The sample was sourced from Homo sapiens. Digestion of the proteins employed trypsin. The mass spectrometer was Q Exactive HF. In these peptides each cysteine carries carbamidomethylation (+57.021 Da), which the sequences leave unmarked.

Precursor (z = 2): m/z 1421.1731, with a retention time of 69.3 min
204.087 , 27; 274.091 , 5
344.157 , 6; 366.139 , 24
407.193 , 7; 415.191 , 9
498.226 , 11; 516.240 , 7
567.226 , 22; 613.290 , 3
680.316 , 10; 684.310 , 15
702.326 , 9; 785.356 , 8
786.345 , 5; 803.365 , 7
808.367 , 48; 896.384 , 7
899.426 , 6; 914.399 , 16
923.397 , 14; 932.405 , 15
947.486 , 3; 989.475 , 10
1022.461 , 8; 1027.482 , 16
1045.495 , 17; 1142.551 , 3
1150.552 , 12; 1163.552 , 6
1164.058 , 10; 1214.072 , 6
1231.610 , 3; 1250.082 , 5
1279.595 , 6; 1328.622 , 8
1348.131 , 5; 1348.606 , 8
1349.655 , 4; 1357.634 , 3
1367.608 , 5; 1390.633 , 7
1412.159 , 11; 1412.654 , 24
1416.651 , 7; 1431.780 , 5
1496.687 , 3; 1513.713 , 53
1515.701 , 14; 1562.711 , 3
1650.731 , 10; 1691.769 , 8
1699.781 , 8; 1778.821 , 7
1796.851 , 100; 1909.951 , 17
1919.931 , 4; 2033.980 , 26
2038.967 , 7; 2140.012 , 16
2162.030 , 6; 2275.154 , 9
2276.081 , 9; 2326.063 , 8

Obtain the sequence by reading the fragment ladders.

With a charge of 2+, the precursor at m/z 1421.1731 amounts to 2840.332 Da as a neutral molecule.

For the y series, read from the C-terminus and start from water plus a proton (19.018):
y? 407.193: +388.175 = a gap (residues unknown)
y? 567.226: +160.033 = C(+57.02)
y? 680.316: +113.090 = L/I
y? 808.367: +128.051 = a gap that fits Q, or A + G (order open)
y? 923.397: +115.030 = D
y? 1022.461: +99.064 = V
y? 1150.552: +128.091 = K
y? 1279.595: +129.043 = E
y? 1416.651: +137.056 = H
y? 1513.713: +97.062 = P
y? 1699.781: +186.068 = W
y? 1796.851: +97.070 = P
y? 1909.951: +113.100 = L/I
From the end of the y ladder to the whole peptide (MH+): 931.39 = a gap (residues unknown)

b series, N-terminal residue first, counted from a proton (1.007):
b? 344.157: +343.150 = a gap (residues unknown)
b? 415.191: +71.034 = A
b? 516.240: +101.049 = T
b? 702.326: +186.086 = W
b? 803.365: +101.039 = T
b? 932.405: +129.040 = E
b? 1045.495: +113.090 = L/I
b? 1142.551: +97.056 = P
b? 1328.622: +186.071 = W
b? 1691.769: +363.147 = a gap (residues unknown)
b? 2162.030: +470.261 = a gap (residues unknown)

Result: {343.150}ATWTELPWPHEKVD{128.051}LC{388.175}, incomplete where a mass is shown. I and L are not distinguished.

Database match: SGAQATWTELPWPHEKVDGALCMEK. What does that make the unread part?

343.150 Da is SGAQ, whose residues add up to 343.149.
128.051 Da is GA, whose residues add up to 128.059.
388.175 Da is MEK, whose residues add up to 388.178.
Calculated mass 2840.326 Da; observed 2840.332 Da.

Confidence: confident
Peak annotations: 407.193 y3; 567.226 y4; 680.316 y5; 808.367 y7; 923.397 y8; 1022.461 y9; 1150.552 y10; 1279.595 y11; 1416.651 y12; 1513.713 y13; 1699.781 y14; 1796.851 y15; 1909.951 y16; 2038.967 y17; 2140.012 y18; 2326.063 y19; 1163.552 y19²⁺; 1214.072 y20²⁺; 344.157 b4; 415.191 b5; 516.240 b6; 702.326 b7; 803.365 b8; 932.405 b9; 1045.495 b10; 1142.551 b11; 1328.622 b12; 1562.711 b14; 1691.769 b15; 2033.980 b18; 2162.030 b20; 2275.154 b21; 1348.131 b24²⁺; 1496.687 y13-NH3; 1778.821 y15-H2O; 498.226 b6-H2O; 684.310 b7-H2O; 785.356 b8-H2O; 786.345 b8-NH3; 914.399 b9-H2O; 1027.482 b10-H2O; 1412.159 precursor-H2O²⁺; 1412.654 precursor-NH3²⁺; 1164.058 y19²⁺ isotope